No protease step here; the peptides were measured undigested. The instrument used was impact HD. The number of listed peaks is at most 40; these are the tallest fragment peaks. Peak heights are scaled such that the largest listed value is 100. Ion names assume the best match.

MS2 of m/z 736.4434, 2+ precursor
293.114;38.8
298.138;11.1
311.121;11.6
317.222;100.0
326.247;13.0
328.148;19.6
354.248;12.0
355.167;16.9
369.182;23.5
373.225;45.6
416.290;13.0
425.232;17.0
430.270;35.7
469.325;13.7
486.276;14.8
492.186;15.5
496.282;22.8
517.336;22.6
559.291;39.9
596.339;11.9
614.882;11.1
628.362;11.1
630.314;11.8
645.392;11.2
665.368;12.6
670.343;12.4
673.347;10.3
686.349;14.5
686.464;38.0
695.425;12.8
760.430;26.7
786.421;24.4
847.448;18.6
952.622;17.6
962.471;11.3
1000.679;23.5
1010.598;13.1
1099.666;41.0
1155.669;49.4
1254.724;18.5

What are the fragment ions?
m/z 317.222: y3
m/z 686.464: y7
m/z 1099.666: y11
m/z 373.225: b3
m/z 559.291: b5
m/z 673.347: b6
m/z 786.421: b7
m/z 486.276: b9 2+
m/z 1155.669: b11
m/z 1254.724: b12

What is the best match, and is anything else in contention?
MLKGENLGKAIVKA (confidence 99%)

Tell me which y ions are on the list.
y3, y7 and y11.

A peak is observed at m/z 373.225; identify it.
That's b3 at m/z 373.225, in other words the first 3 residues (MLK), charge 1+.

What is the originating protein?
Prostaglandin reductase 1 (Cadr_000016032, A0A5N4EB94), residues 286 to 299; it is shared, with other genes numbering 1.

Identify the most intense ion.
The m/z 317.222 peak is y3, meaning the last 3 residues (VKA), charge 1+.